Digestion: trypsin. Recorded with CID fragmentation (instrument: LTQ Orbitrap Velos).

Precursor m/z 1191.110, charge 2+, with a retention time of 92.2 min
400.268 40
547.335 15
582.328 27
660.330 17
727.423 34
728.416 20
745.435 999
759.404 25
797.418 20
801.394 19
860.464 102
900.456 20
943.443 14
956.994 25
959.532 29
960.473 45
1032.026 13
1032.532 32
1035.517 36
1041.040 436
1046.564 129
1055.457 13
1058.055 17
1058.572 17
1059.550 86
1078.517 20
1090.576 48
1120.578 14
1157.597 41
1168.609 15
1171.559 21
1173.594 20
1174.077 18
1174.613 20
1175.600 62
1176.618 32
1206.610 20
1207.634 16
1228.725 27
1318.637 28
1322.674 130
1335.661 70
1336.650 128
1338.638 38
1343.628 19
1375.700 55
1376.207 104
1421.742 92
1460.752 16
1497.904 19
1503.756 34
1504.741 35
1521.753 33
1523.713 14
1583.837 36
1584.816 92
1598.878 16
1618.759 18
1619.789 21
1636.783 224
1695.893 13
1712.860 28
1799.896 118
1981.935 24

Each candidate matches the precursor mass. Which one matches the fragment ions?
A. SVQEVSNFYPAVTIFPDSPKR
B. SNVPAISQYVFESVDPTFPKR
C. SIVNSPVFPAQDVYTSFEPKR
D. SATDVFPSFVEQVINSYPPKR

B.

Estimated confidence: confident
Annotated peaks: y6 (745.435), y18(2+) (1041.040), b15 (1636.783), y11 (1322.674), y9 (1046.564), y15 (1799.896), y7 (860.464), y12 (1421.742), y13 (1584.816), b10 (1059.550), b12 (1335.661), y10 (1175.600), y19(2+) (1090.576), b9 (960.473), y10-H2O (1157.597), y3 (400.268), b14-NH3 (1504.741), b14-H2O (1503.756), y6-H2O (727.423), b14 (1521.753), y18-NH3(2+) (1032.532), y8 (959.532), y14 (1712.860), b12-NH3 (1318.637), b6 (582.328), y16(2+) (956.994), b18 (1981.935), b11 (1206.610), b8 (797.418), y6-NH3 (728.416), y15(2+) (900.456), b15-H2O (1618.759), y4 (547.335), b9-NH3 (943.443), y18-H2O(2+) (1032.026)